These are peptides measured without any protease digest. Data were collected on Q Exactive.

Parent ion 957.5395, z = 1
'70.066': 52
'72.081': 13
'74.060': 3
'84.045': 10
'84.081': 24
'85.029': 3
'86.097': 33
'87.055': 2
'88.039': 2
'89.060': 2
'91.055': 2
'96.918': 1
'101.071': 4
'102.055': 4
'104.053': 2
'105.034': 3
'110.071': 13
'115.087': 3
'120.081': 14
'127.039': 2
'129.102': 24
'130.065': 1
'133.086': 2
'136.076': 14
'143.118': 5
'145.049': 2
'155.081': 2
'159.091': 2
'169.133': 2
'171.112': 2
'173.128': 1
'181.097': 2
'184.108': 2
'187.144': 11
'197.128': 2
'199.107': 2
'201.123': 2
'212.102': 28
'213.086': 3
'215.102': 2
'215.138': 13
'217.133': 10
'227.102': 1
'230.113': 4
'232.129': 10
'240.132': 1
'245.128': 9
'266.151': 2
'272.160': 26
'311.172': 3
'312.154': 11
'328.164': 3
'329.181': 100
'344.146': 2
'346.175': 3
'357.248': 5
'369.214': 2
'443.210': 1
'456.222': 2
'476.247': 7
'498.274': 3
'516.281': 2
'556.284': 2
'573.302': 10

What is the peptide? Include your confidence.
{"TIGIPFPNV": "99%"}

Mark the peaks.
232.129 y2+, 329.181 y3+, 476.247 y4+, 573.302 y5+, 215.138 b2+, 272.160 b3+, 311.172 y3-H2O+, 74.060 a1+, 187.144 a2+, 143.118 int(IG-CO), 171.112 int(IG), 184.108 int(PN-CO), 212.102 int(PN), 217.133 int(PF-CO), 245.128 int(PF), 456.222 int(PFPN), 70.066 immonium P, 72.081 immonium V, 86.097 immonium L/I, 87.055 immonium N, 120.081 immonium F

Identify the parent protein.
Fanconi anemia group J protein (BRIP1, Q9BX63), residues 781 to 789.